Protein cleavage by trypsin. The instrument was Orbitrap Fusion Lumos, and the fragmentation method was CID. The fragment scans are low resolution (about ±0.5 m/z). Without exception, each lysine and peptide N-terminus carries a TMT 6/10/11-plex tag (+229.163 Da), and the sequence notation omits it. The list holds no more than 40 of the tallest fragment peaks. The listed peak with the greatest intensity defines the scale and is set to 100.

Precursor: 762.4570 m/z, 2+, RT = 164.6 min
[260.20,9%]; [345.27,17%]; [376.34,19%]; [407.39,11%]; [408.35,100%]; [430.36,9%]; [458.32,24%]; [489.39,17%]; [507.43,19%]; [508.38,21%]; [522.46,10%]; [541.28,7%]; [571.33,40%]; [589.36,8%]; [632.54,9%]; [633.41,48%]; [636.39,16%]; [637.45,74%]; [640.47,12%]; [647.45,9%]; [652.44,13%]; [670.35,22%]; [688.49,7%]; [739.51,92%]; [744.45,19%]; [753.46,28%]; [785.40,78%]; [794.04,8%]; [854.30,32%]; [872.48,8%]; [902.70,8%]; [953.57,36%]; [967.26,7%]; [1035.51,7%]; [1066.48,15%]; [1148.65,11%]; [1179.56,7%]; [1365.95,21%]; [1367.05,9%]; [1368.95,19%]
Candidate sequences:
1. DLIVDSYIK - high, 99%
Modified residues: only the fixed ones | Molecular formula: C65[13C]8H120N12[15N]2O20 | Mass error: -1.2 ppm | Share of listed intensity explained: 50% | Bonds covered: 8 of 8 | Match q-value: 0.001 | Residues the ladder does not order: none
Assigned peaks:
[260.20,9%] "n/a"; [345.27,17%] "b1"; [376.34,19%] "y1"; [407.39,11%] "n/a"; [408.35,100%] "n/a"; [430.36,9%] "a2"; [458.32,24%] "b2"; [489.39,17%] "y2"; [507.43,19%] "n/a"; [508.38,21%] "n/a"; [522.46,10%] "n/a"; [541.28,7%] "n/a"; [571.33,40%] "b3"; [589.36,8%] "n/a"; [632.54,9%] "n/a"; [633.41,48%] "n/a"; [636.39,16%] "n/a"; [637.45,74%] "n/a"; [640.47,12%] "n/a"; [647.45,9%] "n/a"; [652.44,13%] "y3"; [670.35,22%] "b4"; [688.49,7%] "n/a"; [739.51,92%] "y4"; [744.45,19%] "n/a"; [753.46,28%] "precursor-H2O 2+"; [785.40,78%] "b5"; [794.04,8%] "n/a"; [854.30,32%] "y5"; [872.48,8%] "b6"; [902.70,8%] "n/a"; [953.57,36%] "y6"; [967.26,7%] "n/a"; [1035.51,7%] "b7"; [1066.48,15%] "n/a"; [1148.65,11%] "b8"; [1179.56,7%] "y8"; [1365.95,21%] "n/a"; [1367.05,9%] "n/a"; [1368.95,19%] "n/a"